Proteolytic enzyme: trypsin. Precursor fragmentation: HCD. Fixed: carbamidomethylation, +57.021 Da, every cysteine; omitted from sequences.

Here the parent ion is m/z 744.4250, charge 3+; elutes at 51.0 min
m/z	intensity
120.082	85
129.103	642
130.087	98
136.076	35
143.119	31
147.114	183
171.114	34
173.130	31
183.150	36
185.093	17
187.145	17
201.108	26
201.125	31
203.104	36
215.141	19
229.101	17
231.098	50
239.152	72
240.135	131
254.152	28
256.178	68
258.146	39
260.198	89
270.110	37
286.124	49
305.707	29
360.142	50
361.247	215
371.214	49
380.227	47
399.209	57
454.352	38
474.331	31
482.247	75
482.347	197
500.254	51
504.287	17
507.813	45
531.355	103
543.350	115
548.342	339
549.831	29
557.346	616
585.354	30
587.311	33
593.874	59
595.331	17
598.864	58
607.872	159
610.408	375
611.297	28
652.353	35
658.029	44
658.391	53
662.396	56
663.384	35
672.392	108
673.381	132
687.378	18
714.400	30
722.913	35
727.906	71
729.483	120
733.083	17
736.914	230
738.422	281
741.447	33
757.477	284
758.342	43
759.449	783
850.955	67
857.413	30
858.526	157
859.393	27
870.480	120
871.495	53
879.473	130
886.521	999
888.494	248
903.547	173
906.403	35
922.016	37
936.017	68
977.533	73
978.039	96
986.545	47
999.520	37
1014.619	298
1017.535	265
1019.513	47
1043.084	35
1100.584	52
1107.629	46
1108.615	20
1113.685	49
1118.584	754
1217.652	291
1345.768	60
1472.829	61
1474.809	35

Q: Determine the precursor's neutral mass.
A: From (m/z − 1.00728) × 3 we get 2230.253 Da.

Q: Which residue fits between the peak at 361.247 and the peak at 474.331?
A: The difference is 113.084, which corresponds to leucine or isoleucine (L/I), residue mass 113.084.

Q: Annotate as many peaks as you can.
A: y1 at 147.114, y2 at 260.198, y3 at 361.247, y4 at 474.331, y5 at 531.355, y6 at 662.396, y7 at 759.449, y7^2+ at 380.227, y8 at 888.494, y9 at 1017.535, y10 at 1118.584, y11 at 1217.652, y12^2+ at 673.381, b2 at 256.178, b4 at 482.347, b5 at 610.408, b5^2+ at 305.707, b6 at 757.477, b7 at 886.521, b8 at 1014.619, b8^2+ at 507.813, b9 at 1113.685, b9^2+ at 557.346, b10^2+ at 607.872, b11^2+ at 672.392, b12 at 1472.829, b12^2+ at 736.914, b14^2+ at 850.955, b15^2+ at 879.473, b16^2+ at 936.017, b17^2+ at 986.545, b18^2+ at 1043.084, y1-H2O at 129.103, y1-NH3 at 130.087, y8-H2O at 870.480, y9-H2O at 999.520, y10-H2O at 1100.584, b2-NH3 at 239.152, b9-H2O^2+ at 548.342, b10-H2O^2+ at 598.864, b11-H2O^2+ at 663.384, b12-H2O^2+ at 727.906, b17-H2O^2+ at 977.533, a4 at 454.352, a6 at 729.483, a7 at 858.526, p-H2O^3+ at 738.422, internal GI-CO at 143.119, internal GI at 171.114, internal VT-CO at 173.130, internal IT-CO at 187.145, internal PM-CO at 201.108, internal VT at 201.125, internal TE-CO at 203.104, internal IT at 215.141, internal PM at 229.101, internal TE at 231.098, internal EK-H2O at 240.135, internal EK at 258.146, internal PMG at 286.124, internal TEE at 360.142, internal PMGI at 399.209, internal PMGIT at 500.254, internal FEKV at 504.287, imm(F) at 120.082, b17-H2O^2+ M+1 at 978.039

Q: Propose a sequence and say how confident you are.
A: VRLIQFEKVTEEPMGITLK
Conf.: almost certain, 99%

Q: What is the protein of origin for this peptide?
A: 55 kDa erythrocyte membrane protein (MPP1, Q00013), residues 69 to 87.

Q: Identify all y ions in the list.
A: y1, y2, y3, y4, y5, y6, y7, y8, y9, y10, y11 and y12.

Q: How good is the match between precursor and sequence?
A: The calculated m/z is 744.4205, so the error is +6.1 ppm.